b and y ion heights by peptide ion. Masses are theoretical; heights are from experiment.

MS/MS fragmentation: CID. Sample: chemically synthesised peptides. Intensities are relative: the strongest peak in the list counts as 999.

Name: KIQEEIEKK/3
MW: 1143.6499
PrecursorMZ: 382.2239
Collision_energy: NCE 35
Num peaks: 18
138.108 195 y2^2+
147.113 85 y1
202.629 23 y3^2+
242.186 67 b2
259.171 332 y4^2+
275.208 272 y2
314.669 441 b5^2+
323.692 271 y5^2+
404.250 286 y3
435.732 38 b7^2+
452.243 275 y7^2+
499.287 241 b4
508.785 999 y8^2+
517.334 381 y4
628.330 191 b5
646.377 49 y5
775.420 8 y6
870.457 138 b7

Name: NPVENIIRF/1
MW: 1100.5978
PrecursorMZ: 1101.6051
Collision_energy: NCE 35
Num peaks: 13
311.171 11 b3
322.187 8 y2
435.271 41 y3
440.214 138 b4
548.355 60 y4
554.257 127 b5
662.398 999 y5
667.341 281 b6
780.425 91 b7
791.441 99 y6
890.509 165 y7
936.526 671 b8
987.562 217 y8

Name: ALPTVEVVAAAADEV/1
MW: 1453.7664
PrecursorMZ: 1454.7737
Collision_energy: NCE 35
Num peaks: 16
482.297 6 b5
575.267 5 y6
646.304 7 y7
710.408 37 b7
745.373 21 y8
809.477 149 b8
880.514 208 b9
951.551 456 b10
1022.588 804 b11
1072.552 14 y11
1093.625 528 b12
1173.600 21 y12
1208.652 285 b13
1270.652 153 y13
1337.695 999 b14
1383.737 14 y14

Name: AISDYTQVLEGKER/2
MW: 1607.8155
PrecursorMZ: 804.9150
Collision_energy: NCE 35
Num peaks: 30
272.160 13 b3
304.162 71 y2
387.187 46 b4
432.257 48 y3
479.769 13 y8^2+
489.278 547 y4
530.293 67 y9^2+
550.251 41 b5
611.825 480 y10^2+
618.321 430 y5
651.298 60 b6
653.338 7 b12^2+
669.338 165 y11^2+
712.854 999 y12^2+
731.405 732 y6
769.396 82 y13^2+
779.357 69 b7
830.473 392 y7
878.425 151 b8
958.532 381 y8
991.509 63 b9
1059.579 519 y9
1120.552 68 b10
1177.573 15 b11
1222.643 150 y10
1305.668 19 b12
1337.670 65 y11
1424.702 184 y12
1434.711 63 b13
1537.786 1 y13

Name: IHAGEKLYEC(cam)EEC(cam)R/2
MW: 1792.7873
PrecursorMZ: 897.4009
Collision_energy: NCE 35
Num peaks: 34
322.187 141 b3
335.150 257 y2
375.219 8 b7^2+
379.209 63 b4
456.751 6 b8^2+
464.192 122 y3
508.251 155 b5
521.272 3 b9^2+
523.189 31 y7^2+
579.731 15 y8^2+
593.235 108 y4
601.287 23 b10^2+
636.346 227 b6
643.779 62 y9^2+
708.300 89 y10^2+
730.330 13 b12^2+
736.811 117 y11^2+
749.430 176 b7
753.265 392 y5
772.329 999 y12^2+
840.859 792 y13^2+
882.308 497 y6
912.494 191 b8
1041.536 256 b9
1045.371 949 y7
1158.455 776 y8
1201.567 38 b10
1286.550 362 y9
1330.610 156 b11
1415.593 62 y10
1459.652 120 b12
1472.615 425 y11
1543.652 445 y12
1619.683 19 b13

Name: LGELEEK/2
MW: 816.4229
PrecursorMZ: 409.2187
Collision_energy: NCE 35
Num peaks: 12
147.113 32 y1
171.113 237 b2
276.155 195 y2
300.155 171 b3
324.166 9 y5^2+
352.677 3 y6^2+
413.239 32 b4
518.282 328 y4
542.282 84 b5
647.325 639 y5
671.325 41 b6
704.346 999 y6

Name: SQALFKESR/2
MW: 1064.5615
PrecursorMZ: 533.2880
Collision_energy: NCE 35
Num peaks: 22
175.119 33 y1
216.098 422 b2
260.148 15 y4^2+
262.151 429 y2
287.135 592 b3
333.682 76 y5^2+
338.195 9 b6^2+
390.224 91 y6^2+
391.194 282 y3
400.219 163 b4
425.743 704 y7^2+
446.232 5 b8^2+
489.772 66 y8^2+
519.289 528 y4
547.287 71 b5
666.357 999 y5
675.382 40 b6
779.441 570 y6
804.425 347 b7
850.478 855 y7
891.457 59 b8
978.537 1 y8

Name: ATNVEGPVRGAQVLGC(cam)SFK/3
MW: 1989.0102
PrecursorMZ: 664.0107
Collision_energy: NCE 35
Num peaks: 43
191.110 2 y3^2+
271.126 4 y4^2+
287.135 52 b3
294.181 12 y2
356.178 13 y6^2+
381.213 26 y3
386.203 130 b4
405.713 16 y7^2+
462.749 21 b9^2+
469.742 30 y8^2+
491.259 11 b10^2+
505.260 12 y9^2+
515.246 141 b5
533.771 12 y10^2+
541.244 52 y4
572.267 66 b6
598.265 285 y5
611.822 74 y11^2+
640.341 293 b13^2+
669.320 3 b7
696.883 239 b14^2+
709.882 298 y13^2+
711.349 192 y6
725.394 38 b15^2+
738.393 999 y14^2+
768.389 26 b8
805.409 54 b16^2+
810.418 85 y7
848.925 16 b17^2+
852.448 256 y16^2+
909.470 329 y17^2+
922.460 47 b18^2+
924.490 14 b9
938.476 92 y8
959.994 13 y18^2+
981.511 9 b10
1009.514 5 y9
1052.548 20 b11
1066.535 25 y10
1180.607 16 b12
1222.636 1 y11
1321.704 1 y12
1392.759 1 b14

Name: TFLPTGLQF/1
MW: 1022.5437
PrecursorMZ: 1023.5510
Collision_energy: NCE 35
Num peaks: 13
294.145 5 y2
362.207 5 b3
407.229 3 y3
459.260 3 b4
464.250 8 y4
560.308 11 b5
565.298 9 y5
617.329 43 b6
662.351 999 y6
730.413 218 b7
775.435 364 y7
858.472 258 b8
922.503 3 y8

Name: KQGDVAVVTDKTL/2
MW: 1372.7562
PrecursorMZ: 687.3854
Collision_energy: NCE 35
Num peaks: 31
233.150 66 y2
257.161 59 b2
300.161 46 b6^2+
314.182 11 b3
361.245 137 y3
388.232 32 y7^2+
399.229 29 b8^2+
429.209 212 b4
473.284 28 y9^2+
476.271 102 y4
507.267 14 b10^2+
528.278 229 b5
530.798 20 y10^2+
559.309 332 y11^2+
571.314 123 b11^2+
577.319 214 y5
599.315 228 b6
621.838 999 b12^2+
676.388 312 y6
698.383 436 b7
775.456 102 y7
797.452 530 b8
846.493 79 y8
898.499 252 b9
945.562 139 y9
1013.526 468 b10
1060.589 12 y10
1117.610 156 y11
1141.621 257 b11
1242.669 2 b12
1245.668 153 y12